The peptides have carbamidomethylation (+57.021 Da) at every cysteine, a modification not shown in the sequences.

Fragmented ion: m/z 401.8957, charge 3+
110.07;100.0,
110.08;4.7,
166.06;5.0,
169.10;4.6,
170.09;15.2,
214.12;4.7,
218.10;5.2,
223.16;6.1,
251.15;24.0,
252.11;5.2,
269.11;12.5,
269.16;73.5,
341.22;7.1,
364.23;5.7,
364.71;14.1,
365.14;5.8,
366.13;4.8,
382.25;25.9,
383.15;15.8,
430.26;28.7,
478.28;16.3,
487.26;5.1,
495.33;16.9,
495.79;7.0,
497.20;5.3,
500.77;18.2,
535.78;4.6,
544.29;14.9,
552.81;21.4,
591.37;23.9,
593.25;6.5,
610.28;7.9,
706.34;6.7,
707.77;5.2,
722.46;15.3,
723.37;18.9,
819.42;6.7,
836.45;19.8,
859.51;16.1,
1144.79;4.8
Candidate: VNMHNLLIHL 99%
Modifications: none; Formula: C54H90N16O13S; Calculated mass: 1202.6594 Da; Precursor mass error: +4.9 ppm; Matched intensity: 68%; Organism: Homo sapiens; Observed mass: 1202.665 Da
Explained peaks:
110.07;100.0 imm(H),
110.08;4.7 ?,
166.06;5.0 ?,
169.10;4.6 ?,
170.09;15.2 ?,
214.12;4.7 b2,
218.10;5.2 ?,
223.16;6.1 ?,
251.15;24.0 y2-H2O,
252.11;5.2 int HN,
269.11;12.5 int MH,
269.16;73.5 y2,
341.22;7.1 int NLL,
364.23;5.7 y3-H2O,
364.71;14.1 ?,
365.14;5.8 ?,
366.13;4.8 ?,
382.25;25.9 y3,
383.15;15.8 int NMH,
430.26;28.7 y7^2,
478.28;16.3 int HNLL,
487.26;5.1 ?,
495.33;16.9 y4,
495.79;7.0 y8^2,
497.20;5.3 int NMHN,
500.77;18.2 ?,
535.78;4.6 ?,
544.29;14.9 y9-NH3^2,
552.81;21.4 y9^2,
591.37;23.9 ?,
593.25;6.5 ?,
610.28;7.9 ?,
706.34;6.7 ?,
707.77;5.2 ?,
722.46;15.3 y6,
723.37;18.9 ?,
819.42;6.7 ?,
836.45;19.8 ?,
859.51;16.1 y7,
1144.79;4.8 ?

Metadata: This sample is of Homo sapiens origin. Fragment ions were generated by HCD.